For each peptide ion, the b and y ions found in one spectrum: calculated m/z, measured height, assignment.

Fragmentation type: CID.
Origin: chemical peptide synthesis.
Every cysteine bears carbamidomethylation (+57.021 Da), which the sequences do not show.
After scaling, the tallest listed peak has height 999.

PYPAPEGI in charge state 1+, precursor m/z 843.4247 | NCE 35
261.123 (20) "b2"
358.176 (30) "b3"
415.219 (609) "y4"
429.213 (110) "b4"
486.256 (50) "y5"
583.309 (999) "y6"
655.309 (70) "b6"
712.330 (80) "b7"
746.372 (70) "y7"

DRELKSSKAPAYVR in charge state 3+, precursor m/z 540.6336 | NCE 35
175.119 (56) "y1"
201.093 (22) "b3^2"
257.635 (11) "b4^2"
272.135 (34) "b2"
303.174 (146) "y5^2"
321.682 (34) "b5^2"
338.692 (34) "y6^2"
365.198 (22) "b6^2"
401.178 (45) "b3"
402.740 (34) "y7^2"
408.714 (34) "b7^2"
437.251 (67) "y3"
446.256 (56) "y8^2"
472.762 (348) "b8^2"
489.772 (191) "y9^2"
508.288 (404) "y4"
514.262 (281) "b4"
553.819 (22) "y10^2"
556.807 (22) "b10^2"
592.325 (22) "b11^2"
605.341 (999) "y5"
610.362 (67) "y11^2"
642.357 (191) "b5"
673.857 (56) "b12^2"
674.883 (45) "y12^2"
676.378 (460) "y6"
723.391 (101) "b13^2"
729.389 (34) "b6"
752.933 (22) "y13^2"
804.473 (34) "y7"
816.421 (34) "b7"
891.505 (45) "y8"
944.516 (11) "b8"
978.537 (22) "y9"
1015.553 (34) "b9"

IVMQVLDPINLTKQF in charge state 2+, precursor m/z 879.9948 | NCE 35
294.145 (50) "y2"
422.240 (130) "y3"
472.259 (50) "b4"
523.287 (110) "y4"
571.327 (160) "b5"
636.372 (60) "y5"
684.411 (160) "b6"
708.398 (20) "y12^2"
733.426 (80) "b13^2"
750.414 (999) "y6"
773.919 (90) "y13^2"
797.455 (529) "b14^2"
799.438 (290) "b7"
863.499 (30) "y7"
896.491 (40) "b8"
960.551 (310) "y8"
1009.575 (789) "b9"
1075.578 (280) "y9"
1123.618 (70) "b10"
1188.662 (220) "y10"
1236.702 (160) "b11"
1287.731 (70) "y11"
1337.750 (180) "b12"
1415.789 (20) "y12"
1465.845 (160) "b13"
1546.830 (10) "y13"

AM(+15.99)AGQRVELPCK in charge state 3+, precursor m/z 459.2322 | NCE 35
219.080 (90) "b2"
290.117 (40) "b3"
316.153 (20) "b6^2"
365.687 (30) "b7^2"
373.199 (10) "y6^2"
404.196 (60) "y3"
430.208 (30) "b8^2"
451.250 (30) "y7^2"
486.750 (30) "b9^2"
515.279 (30) "y8^2"
517.280 (40) "y4"
535.277 (10) "b10^2"
543.790 (330) "y9^2"
579.308 (999) "y10^2"
615.292 (30) "b11^2"
631.298 (30) "b6"
646.323 (30) "y5"
652.826 (70) "y11^2"

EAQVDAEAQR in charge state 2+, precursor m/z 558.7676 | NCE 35
175.119 (40) "y1"
303.178 (120) "y2"
329.146 (100) "b3"
374.215 (370) "y3"
428.214 (110) "b4"
458.728 (240) "y8^2"
494.246 (20) "y9^2"
503.257 (340) "y4"
543.241 (70) "b5"
574.294 (360) "y5"
614.278 (50) "b6"
689.321 (999) "y6"
743.321 (50) "b7"
788.390 (430) "y7"
814.358 (30) "b8"
916.448 (40) "y8"
942.416 (60) "b9"

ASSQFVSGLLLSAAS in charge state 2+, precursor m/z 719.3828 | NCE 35
248.124 (10) "y3"
335.156 (134) "y4"
374.167 (41) "b4"
448.240 (154) "y5"
521.235 (113) "b5"
561.324 (412) "y6"
620.304 (752) "b6"
674.408 (72) "y7"
707.336 (113) "b7"
731.430 (62) "y8"
764.357 (31) "b8"
818.462 (999) "y9"
877.441 (401) "b9"
917.530 (144) "y10"
990.525 (278) "b10"
1064.599 (62) "y11"
1103.609 (422) "b11"
1190.642 (72) "b12"
1261.679 (62) "b13"